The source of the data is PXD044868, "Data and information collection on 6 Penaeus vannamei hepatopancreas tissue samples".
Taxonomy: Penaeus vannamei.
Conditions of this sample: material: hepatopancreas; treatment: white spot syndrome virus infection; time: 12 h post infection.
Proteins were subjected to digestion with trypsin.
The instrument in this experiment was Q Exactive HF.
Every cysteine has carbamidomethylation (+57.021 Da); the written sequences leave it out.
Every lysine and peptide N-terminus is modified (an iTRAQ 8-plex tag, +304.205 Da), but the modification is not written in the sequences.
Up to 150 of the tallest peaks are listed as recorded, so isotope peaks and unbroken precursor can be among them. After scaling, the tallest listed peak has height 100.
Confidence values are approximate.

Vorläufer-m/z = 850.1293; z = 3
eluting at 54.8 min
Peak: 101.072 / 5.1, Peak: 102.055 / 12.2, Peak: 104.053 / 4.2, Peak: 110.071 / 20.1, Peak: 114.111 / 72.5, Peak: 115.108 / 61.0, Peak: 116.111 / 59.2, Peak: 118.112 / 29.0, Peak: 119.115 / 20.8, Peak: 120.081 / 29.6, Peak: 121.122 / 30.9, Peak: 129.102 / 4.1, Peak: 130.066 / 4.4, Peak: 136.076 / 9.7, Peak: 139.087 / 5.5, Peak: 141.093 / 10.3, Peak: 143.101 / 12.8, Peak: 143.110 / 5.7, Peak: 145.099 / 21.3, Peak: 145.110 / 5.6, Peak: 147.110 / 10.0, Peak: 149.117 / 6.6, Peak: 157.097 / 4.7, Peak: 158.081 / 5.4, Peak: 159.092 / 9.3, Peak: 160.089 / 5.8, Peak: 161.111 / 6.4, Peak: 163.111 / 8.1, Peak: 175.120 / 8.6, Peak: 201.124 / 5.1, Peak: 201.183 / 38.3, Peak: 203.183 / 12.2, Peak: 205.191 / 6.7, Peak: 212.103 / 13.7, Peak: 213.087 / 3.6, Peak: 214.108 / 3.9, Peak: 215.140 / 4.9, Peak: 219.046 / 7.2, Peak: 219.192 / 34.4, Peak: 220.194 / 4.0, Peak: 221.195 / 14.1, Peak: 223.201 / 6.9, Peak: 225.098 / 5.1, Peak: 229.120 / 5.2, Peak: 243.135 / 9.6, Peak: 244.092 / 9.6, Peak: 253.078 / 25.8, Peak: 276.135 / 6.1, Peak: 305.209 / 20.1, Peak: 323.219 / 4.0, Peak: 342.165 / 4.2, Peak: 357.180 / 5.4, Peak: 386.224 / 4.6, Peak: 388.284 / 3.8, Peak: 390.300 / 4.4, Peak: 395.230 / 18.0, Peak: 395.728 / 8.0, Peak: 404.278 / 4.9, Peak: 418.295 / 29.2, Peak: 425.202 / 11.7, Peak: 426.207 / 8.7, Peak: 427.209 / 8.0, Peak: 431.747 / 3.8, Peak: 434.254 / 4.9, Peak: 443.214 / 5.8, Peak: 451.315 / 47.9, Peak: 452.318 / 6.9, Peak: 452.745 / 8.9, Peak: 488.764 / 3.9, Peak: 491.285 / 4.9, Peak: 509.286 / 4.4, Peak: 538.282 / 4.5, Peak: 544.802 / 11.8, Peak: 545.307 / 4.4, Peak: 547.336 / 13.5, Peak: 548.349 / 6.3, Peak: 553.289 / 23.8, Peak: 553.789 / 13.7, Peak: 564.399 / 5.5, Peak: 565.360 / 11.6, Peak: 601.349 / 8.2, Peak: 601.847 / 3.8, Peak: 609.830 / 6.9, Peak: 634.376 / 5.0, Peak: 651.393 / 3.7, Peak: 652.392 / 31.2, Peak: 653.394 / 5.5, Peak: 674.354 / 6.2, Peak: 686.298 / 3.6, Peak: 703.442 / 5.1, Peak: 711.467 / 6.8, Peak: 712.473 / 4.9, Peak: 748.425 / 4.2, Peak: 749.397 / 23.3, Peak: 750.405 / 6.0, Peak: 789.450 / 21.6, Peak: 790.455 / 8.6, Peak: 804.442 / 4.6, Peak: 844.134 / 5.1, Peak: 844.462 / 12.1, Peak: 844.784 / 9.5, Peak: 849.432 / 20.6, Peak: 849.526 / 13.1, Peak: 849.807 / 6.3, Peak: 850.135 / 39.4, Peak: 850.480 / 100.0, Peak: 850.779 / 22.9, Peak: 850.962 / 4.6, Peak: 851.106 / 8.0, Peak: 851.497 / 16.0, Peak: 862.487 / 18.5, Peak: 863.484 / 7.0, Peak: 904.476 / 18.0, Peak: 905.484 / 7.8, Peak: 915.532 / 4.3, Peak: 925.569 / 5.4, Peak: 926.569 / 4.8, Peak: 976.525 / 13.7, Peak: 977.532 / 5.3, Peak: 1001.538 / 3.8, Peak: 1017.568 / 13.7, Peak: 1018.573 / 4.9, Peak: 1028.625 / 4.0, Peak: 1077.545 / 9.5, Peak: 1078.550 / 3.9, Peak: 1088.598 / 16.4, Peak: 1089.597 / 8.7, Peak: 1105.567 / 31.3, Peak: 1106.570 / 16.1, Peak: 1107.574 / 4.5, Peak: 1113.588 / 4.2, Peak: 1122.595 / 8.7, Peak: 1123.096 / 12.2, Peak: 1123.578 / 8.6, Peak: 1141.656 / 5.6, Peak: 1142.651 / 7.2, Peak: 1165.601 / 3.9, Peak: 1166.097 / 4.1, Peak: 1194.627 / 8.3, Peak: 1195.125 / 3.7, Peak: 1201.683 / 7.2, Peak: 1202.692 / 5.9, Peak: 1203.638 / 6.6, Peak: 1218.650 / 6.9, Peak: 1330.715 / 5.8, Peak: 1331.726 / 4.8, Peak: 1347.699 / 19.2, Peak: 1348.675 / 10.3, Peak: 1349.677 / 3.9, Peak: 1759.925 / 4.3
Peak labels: 451.315: y1 +K; 565.360: y2 +N; 652.392: y3 +S; 789.450: y4 +H; 395.230: y4(2+); 904.476: y5 +D; 452.745: y5(2+); 1017.568: y6 +L; 509.286: y6(2+); 1088.598: y7 +A; 544.802: y7(2+); 1201.683: y8 +I; 601.349: y8(2+); 1330.715: y9 +E; 1001.538: y15(2+); 418.295: b1 +L; 547.336: b2 +E; 634.376: b3 +S; 749.397: b4 +D; 862.487: b5 +I; 976.525: b6 +N; 1105.567: b7 +E; 1218.650: b8 +L; 1347.699: b9 +E; 1759.925: b13; 386.224: y4-H2O(2+); 390.300: a1; 844.134: precursor-H2O(3+); 844.462: precursor-NH3(3+); 201.124: internal-DI-CO; 215.140: internal-EL-CO; 225.098: internal-HS; 229.120: internal-DI; 243.135: internal-EL; 244.092: internal-NE; 102.055: imm(E); 110.071: imm(H); 114.111: tag reporter; 115.108: tag reporter; 116.111: tag reporter; 118.112: tag reporter; 119.115: tag reporter; 121.122: tag reporter; 395.728: y4(2+) isotope; 452.318: y1 isotope; 545.307: y7(2+) isotope; 601.847: y8(2+) isotope; 653.394: y3 isotope; 750.405: b4 isotope; 790.455: y4 isotope; 863.484: b5 isotope; 905.484: y5 isotope; 977.532: b6 isotope; 1018.573: y6 isotope; 1089.597: y7 isotope; 1106.570: b7 isotope; 1107.574: b7 2nd isotope; 1202.692: y8 isotope; 1331.726: y9 isotope
Assignment: LESDINELEIALDHSNK - 99%
Formula: C96[13C]14H182N28[15N]2O38 | Error: +0.7 ppm | Explained intensity: 49% | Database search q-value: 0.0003 | Order not fixed by the main ion series: none